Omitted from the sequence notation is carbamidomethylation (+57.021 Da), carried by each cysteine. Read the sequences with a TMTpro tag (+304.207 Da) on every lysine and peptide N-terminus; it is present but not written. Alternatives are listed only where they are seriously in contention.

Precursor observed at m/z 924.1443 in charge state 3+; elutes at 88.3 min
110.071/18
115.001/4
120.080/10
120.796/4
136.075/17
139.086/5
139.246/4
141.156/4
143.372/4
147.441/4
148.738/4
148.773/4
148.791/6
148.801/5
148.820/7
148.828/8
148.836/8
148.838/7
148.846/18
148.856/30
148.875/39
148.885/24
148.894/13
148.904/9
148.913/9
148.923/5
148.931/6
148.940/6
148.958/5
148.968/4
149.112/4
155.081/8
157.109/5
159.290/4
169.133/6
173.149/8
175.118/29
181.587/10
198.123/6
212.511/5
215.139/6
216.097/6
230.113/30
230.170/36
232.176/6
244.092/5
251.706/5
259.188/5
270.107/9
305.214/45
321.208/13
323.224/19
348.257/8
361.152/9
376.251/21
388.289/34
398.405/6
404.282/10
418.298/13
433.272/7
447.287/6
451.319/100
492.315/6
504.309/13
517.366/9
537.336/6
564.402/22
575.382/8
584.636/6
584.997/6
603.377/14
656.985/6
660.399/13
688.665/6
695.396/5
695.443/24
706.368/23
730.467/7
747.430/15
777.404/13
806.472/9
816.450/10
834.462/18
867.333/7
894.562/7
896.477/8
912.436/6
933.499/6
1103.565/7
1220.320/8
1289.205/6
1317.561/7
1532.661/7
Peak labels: y1 +K at 451.32, y2 +L at 564.40, y3 +M at 695.44, b1 +A at 376.25, b2 +A at 447.29, b3 +G at 504.31, b4 +V at 603.38, b5 +G at 660.40, b6 +S at 747.43, b7 +S at 834.46, b10 +PGD at 1103.57, y4-17 at 806.47, b7-18 at 816.45, a1 at 348.26, a4 at 575.38, int(PGD) at 270.11, int(TQM) at 361.15, whole tag at 305.21
Best match: AAGVGSSPGDQSGDENITQMLK
Match probability: 0.99
PTMs: only the fixed ones; Chemical formula: C103[13C]14H194N28[15N]4O42S; Precursor mass error: +0.4 ppm; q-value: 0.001; Protein match: Mutated in colorectal cancers (Mcc, E9PWI3); Position in protein: 654-675

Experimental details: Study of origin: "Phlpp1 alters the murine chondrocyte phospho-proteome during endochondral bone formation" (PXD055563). Derived from Mus musculus. Sample conditions: material: chondrocytes; extract: total protein (unenriched); fraction: 11. Digested with trypsin. Measurements were performed with Orbitrap Fusion Lumos as the instrument.